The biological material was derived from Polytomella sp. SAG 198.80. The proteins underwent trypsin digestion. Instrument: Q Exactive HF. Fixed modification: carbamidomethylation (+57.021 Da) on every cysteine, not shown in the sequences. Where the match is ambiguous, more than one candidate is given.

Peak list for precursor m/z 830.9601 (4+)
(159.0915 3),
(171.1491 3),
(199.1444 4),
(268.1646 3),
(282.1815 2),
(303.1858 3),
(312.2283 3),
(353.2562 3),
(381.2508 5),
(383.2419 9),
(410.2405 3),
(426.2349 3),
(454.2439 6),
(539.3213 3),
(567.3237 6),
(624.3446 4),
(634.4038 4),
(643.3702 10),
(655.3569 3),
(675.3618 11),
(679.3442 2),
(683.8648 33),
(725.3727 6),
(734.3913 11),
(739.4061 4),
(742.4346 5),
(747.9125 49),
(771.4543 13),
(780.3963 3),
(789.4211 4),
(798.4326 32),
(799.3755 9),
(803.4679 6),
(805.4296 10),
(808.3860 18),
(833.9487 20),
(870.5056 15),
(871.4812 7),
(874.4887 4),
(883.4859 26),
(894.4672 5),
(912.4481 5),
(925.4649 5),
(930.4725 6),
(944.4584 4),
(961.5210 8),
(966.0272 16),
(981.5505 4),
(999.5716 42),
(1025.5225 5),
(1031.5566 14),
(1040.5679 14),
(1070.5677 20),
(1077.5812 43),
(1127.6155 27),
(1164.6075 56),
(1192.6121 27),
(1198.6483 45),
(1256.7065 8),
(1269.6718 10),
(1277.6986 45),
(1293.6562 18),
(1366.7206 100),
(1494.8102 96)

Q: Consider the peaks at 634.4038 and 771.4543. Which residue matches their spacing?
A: The gap equals 137.0505 and corresponds to histidine (H), which has a residue mass of 137.0589.

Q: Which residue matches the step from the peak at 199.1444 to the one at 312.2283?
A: The step is 113.0839; leucine or isoleucine (L/I) has residue mass 113.0841 and matches it.

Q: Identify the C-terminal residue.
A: Lysine (K)

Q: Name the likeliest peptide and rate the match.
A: VVIAYEPVWAIGTGVVATPAQAQEVHAFLRK 0.99

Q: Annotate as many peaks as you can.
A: 282.1815 [y_4(2+)]; 634.4038 [y_5 +A]; 771.4543 [y_6 +H]; 999.5716 [y_8 +EV]; 1127.6155 [y_9 +Q]; 1198.6483 [y_10 +A]; 1494.8102 [y_13 +PAQ]; 747.9125 [y_13(2+)]; 798.4326 [y_14(2+) +T]; 833.9487 [y_15(2+) +A]; 883.4859 [y_16(2+) +V]; 961.5210 [y_18(2+) +GV]; 1040.5679 [y_20(2+) +GT]; 199.1444 [b_2 +VV]; 312.2283 [b_3 +I]; 675.3618 [b_6 +AYE]; 871.4812 [b_8 +PV]; 981.5505 [y_8-H2O]; 655.3569 [y_11-NH3(2+)]; 739.4061 [y_13-NH3(2+)]; 789.4211 [y_14-H2O(2+)]; 874.4887 [y_16-H2O(2+)]; 1031.5566 [y_20-H2O(2+)]; 171.1491 [a_2]; 454.2439 [internal-PVWA]; 567.3237 [internal-PVWAI]; 624.3446 [internal-PVWAIG]; 159.0915 [imm. W]